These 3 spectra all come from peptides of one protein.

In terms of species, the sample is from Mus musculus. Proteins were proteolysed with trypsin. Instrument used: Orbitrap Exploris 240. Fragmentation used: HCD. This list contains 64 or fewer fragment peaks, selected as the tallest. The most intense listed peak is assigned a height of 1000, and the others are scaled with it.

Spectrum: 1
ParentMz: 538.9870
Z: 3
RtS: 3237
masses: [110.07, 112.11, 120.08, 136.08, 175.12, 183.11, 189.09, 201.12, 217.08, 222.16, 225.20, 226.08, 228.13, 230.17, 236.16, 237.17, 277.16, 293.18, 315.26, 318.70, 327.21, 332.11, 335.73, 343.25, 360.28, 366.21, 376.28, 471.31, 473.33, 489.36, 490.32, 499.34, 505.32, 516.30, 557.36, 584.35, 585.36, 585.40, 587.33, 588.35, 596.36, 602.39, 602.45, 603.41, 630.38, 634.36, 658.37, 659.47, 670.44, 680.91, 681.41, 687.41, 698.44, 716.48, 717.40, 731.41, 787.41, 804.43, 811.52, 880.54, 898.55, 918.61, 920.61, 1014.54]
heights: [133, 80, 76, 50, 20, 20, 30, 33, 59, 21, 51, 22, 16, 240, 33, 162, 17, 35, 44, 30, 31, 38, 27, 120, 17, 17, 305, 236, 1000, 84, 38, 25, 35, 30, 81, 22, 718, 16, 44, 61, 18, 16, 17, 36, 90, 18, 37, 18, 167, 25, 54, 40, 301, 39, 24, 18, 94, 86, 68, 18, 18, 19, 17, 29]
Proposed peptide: (+229.16)-IQNILSEDPK(+229.16)
How sure: high
Peak identities:
183.11 → internal-LS-H2O
189.09 → internal-SE-CO
201.12 → internal-LS
217.08 → internal-SE
228.13 → internal-NI
230.17 → intact tag
237.17 → y2++
315.26 → a1+
332.11 → internal-SED
343.25 → b1+
376.28 → y1+
471.31 → b2+
473.33 → y2+
557.36 → a3+
585.36 → b3+
588.35 → y3+
670.44 → a4+
681.41 → b4-NH3+
698.44 → b4+
717.40 → y4+
804.43 → y5+
811.52 → b5+
880.54 → b6-H2O+
898.55 → b6+

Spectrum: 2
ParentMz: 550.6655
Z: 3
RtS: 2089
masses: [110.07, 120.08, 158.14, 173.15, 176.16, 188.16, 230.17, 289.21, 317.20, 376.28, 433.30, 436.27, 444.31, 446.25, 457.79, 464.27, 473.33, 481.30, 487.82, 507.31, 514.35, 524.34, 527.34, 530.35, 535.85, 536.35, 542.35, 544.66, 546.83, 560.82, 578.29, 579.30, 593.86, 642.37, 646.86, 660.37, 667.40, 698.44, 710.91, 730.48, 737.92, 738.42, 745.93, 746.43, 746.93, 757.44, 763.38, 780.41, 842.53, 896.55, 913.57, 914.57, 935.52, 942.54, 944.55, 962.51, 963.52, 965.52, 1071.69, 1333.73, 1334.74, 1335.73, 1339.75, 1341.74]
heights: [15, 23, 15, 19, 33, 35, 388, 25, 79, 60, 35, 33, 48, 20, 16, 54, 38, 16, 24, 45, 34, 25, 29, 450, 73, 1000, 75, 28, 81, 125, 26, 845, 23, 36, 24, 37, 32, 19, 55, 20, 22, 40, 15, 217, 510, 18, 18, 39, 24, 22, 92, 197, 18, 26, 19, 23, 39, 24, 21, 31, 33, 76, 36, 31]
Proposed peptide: (+229.16)-SFDPSK(+229.16)PGK(+229.16)
How sure: high
Peak identities:
120.08 → imm(F)
230.17 → intact tag
289.21 → a1+
317.20 → b1+
376.28 → y1+
433.30 → y2+
436.27 → a2+
444.31 → y4++
464.27 → b2+
487.82 → y5++
524.34 → internal-PSK(+229.16)-H2O
527.34 → y6-H2O++
530.35 → y3+
536.35 → y6++
542.35 → internal-PSK(+229.16)
544.66 → precursor-H2O+++
560.82 → b6++
579.30 → b3+
593.86 → y7++
667.40 → y8++
763.38 → b5+
1071.69 → y6+

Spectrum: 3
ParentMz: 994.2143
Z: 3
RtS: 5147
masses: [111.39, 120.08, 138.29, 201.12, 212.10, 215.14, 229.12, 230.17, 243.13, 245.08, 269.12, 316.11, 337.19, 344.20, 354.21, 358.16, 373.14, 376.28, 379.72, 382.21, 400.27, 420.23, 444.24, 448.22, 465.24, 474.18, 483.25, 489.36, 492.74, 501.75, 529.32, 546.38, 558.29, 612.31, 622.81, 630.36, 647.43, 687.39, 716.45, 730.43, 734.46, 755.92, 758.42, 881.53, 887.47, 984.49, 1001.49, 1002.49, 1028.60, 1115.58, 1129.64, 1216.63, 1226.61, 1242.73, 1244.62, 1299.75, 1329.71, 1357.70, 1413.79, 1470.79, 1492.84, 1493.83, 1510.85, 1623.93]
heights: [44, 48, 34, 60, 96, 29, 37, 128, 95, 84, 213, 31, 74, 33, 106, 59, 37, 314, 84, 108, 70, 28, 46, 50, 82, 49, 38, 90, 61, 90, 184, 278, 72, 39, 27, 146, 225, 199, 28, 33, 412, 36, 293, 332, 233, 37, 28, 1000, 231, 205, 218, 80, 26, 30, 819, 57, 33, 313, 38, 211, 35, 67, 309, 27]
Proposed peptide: (+229.16)-GIETGAEDLEILPNGLTFFSTGLK(+229.16)
How sure: high
Peak identities:
120.08 → imm(F)
201.12 → internal-DL-CO
212.10 → internal-PN
215.14 → internal-LT
229.12 → internal-DL
230.17 → intact tag
243.13 → internal-IE
245.08 → internal-ED
269.12 → internal-PNG
316.11 → internal-AED
358.16 → internal-EDL
373.14 → internal-GAED
376.28 → y1+
382.21 → internal-LPNG
400.27 → b2+
483.25 → internal-PNGLT
489.36 → y2+
529.32 → b3+
546.38 → y3+
630.36 → b4+
647.43 → y4+
687.39 → b5+
716.45 → y5-H2O+
730.43 → a6+
734.46 → y5+
755.92 → y12++
758.42 → b6+
881.53 → y6+
887.47 → b7+
984.49 → b8-H2O+
1002.49 → b8+
1028.60 → y7+
1115.58 → b9+
1129.64 → y8+
1216.63 → a10+
1226.61 → b10-H2O+
1242.73 → y9+
1244.62 → b10+
1299.75 → y10+
1329.71 → a11+
1357.70 → b11+
1413.79 → y11+
1470.79 → b12+
1492.84 → y12-H2O+
1493.83 → y12-NH3+
1510.85 → y12+
1623.93 → y13+

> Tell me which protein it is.
Serum paraoxonase/arylesterase 1 (Pon1, P52430).

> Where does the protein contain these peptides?
GIETGAEDLEILPNGLTFFSTGLK (47-70), SFDPSKPGK (76-84), IQNILSEDPK (307-316).

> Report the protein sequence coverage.
Coverage = 43/355 residues = 12%.